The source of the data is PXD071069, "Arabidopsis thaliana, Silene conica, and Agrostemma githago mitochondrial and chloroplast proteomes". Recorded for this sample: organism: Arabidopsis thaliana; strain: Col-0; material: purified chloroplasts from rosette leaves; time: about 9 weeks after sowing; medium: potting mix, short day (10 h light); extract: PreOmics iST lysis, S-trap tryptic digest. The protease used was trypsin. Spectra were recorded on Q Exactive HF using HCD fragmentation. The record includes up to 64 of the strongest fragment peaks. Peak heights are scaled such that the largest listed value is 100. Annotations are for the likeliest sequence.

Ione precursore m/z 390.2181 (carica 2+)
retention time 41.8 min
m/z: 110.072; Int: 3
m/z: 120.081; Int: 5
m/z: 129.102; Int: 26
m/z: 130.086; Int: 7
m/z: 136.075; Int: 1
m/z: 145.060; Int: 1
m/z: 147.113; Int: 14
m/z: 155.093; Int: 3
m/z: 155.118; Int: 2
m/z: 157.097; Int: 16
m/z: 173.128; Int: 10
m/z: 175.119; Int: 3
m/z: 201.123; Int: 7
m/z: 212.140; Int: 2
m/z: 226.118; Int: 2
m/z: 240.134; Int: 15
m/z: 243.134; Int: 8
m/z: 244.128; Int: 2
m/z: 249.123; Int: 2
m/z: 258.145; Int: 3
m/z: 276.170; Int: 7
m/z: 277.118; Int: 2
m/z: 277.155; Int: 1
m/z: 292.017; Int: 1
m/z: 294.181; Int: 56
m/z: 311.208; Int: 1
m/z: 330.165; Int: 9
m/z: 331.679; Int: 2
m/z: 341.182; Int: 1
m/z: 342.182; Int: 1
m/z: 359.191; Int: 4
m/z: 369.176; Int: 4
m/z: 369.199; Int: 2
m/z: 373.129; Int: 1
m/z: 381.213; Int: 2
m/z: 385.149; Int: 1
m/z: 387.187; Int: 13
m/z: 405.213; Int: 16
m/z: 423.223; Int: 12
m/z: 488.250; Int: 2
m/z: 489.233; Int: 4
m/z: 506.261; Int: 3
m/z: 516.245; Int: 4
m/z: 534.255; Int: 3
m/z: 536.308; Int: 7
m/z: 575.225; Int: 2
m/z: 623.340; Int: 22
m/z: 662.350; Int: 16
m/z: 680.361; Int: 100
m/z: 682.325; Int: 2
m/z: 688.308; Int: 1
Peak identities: 147.11 is y1 +K; 294.18 is y2 +F; 423.22 is y3 +E; 536.31 is y4 +L; 623.34 is y5 +S; 680.36 is y6 +G; 157.10 is b2 +VG; 244.13 is b3 +S; 130.09 is y1-NH3; 276.17 is y2-H2O; 277.16 is y2-NH3; 405.21 is y3-H2O; 662.35 is y6-H2O; 331.68 is y6-H2O++; 226.12 is b3-H2O; 129.10 is a2; 381.21 is precursor-H2O++; 145.06 is GS internal; 173.13 is SL-CO internal; 201.12 is SL internal; 240.13 is GSL-H2O internal; 243.13 is LE internal; 249.12 is EF-CO internal; 258.15 is GSL internal; 277.12 is EF internal; 330.17 is SLE internal; 387.19 is GSLE internal; 120.08 is imm F
Rank 1: VGSLEFK
Reliability: very strong, 99%
Modified residues: none
Formula: C36H58N8O11
Calculated monoisotopic mass: 778.4225 Da
Error: -1.1 ppm
Share of listed intensity explained: 88%
Cleavages seen: 6 of 6
Neutral mass: 778.422 Da
Order taken from the database: none